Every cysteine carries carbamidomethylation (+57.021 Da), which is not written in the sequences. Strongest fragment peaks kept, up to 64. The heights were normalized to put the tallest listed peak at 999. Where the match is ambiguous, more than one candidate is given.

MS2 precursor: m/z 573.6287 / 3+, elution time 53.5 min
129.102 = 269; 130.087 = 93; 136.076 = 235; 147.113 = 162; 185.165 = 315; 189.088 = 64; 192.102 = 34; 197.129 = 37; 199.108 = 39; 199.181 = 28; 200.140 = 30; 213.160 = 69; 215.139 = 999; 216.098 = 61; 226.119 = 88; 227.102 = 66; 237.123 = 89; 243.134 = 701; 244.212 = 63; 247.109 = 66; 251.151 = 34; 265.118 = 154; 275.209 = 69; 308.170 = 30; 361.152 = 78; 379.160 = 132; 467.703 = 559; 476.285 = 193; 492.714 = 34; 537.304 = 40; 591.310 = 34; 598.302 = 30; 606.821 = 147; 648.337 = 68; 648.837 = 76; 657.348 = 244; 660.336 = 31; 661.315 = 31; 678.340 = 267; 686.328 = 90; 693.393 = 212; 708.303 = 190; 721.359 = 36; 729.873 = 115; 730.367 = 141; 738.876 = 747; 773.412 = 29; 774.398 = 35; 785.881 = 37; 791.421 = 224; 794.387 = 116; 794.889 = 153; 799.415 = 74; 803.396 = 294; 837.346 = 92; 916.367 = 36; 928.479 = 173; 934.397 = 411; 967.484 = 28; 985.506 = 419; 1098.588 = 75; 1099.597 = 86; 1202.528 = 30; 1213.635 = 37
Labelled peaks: y1-H2O (129.102) | y1-NH3 (130.087) | immonium Y (136.076) | y1 (147.113) | a2 (215.139) | internal TN (216.098) | internal YT-CO (237.123) | b2 (243.134) | internal YT-H2O (247.109) | internal HL (251.151) | internal YT (265.118) | y2 (275.209) | internal LGH (308.170) | internal YTN-H2O (361.152) | internal YTN (379.160) | y4 (476.285) | y5 (591.310) | y11-NH3 2+ (598.302) | y11 2+ (606.821) | y12-H2O 2+ (648.337) | y12-NH3 2+ (648.837) | y12 2+ (657.348) | y6-H2O (660.336) | y6-NH3 (661.315) | y6 (678.340) | y13-H2O 2+ (729.873) | y13-NH3 2+ (730.367) | y13 2+ (738.876) | y7-H2O (773.412) | y7-NH3 (774.398) | y7 (791.421) | y14-H2O 2+ (794.387) | y14-NH3 2+ (794.889) | y14 2+ (803.396) | y8 (928.479) | y9 (985.506) | y10 (1098.588) | y10 iso1 (1099.597)
Leading candidate: IEYTNLGHLSDSNKK
Confidence: 99%
Modified residues: none
Chemical formula: C74H119N21O26
Monoisotopic mass: 1717.8635 Da
Bond coverage: 13 of 14
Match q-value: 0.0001
Protein: Flagellar L-ring protein (flgH, O25092)
Residues: 210-224
Taxon: Helicobacter pylori
Neutral mass: 1717.864 Da

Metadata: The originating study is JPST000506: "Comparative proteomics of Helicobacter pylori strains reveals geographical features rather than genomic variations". Experimental condition: organism: Helicobacter pylori. Cleavage enzyme: trypsin.